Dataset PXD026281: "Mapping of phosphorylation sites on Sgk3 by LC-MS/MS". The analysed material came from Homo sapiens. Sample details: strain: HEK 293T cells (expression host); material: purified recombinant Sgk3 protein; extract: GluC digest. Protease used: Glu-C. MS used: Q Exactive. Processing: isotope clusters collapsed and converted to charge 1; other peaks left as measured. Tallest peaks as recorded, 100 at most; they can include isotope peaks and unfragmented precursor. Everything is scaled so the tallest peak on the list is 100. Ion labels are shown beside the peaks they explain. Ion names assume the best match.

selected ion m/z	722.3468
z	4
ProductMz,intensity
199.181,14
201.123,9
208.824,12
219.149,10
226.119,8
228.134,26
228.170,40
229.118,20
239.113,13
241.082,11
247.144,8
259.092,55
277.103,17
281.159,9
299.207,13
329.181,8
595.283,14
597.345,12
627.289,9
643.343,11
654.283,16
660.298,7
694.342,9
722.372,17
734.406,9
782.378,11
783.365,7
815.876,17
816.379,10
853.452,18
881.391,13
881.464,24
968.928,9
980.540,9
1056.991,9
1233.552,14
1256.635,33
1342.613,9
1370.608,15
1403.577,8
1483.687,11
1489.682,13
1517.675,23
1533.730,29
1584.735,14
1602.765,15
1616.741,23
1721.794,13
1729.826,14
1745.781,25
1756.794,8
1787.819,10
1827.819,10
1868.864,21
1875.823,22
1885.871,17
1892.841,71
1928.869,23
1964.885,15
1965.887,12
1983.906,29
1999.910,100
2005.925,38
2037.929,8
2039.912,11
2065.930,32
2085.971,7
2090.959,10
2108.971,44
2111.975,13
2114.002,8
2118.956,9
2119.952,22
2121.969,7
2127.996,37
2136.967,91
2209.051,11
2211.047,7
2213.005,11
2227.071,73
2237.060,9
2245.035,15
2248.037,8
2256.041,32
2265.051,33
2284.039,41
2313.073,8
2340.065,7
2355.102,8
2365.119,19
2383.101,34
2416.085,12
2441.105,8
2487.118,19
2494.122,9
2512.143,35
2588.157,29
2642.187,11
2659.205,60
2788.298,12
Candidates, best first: none found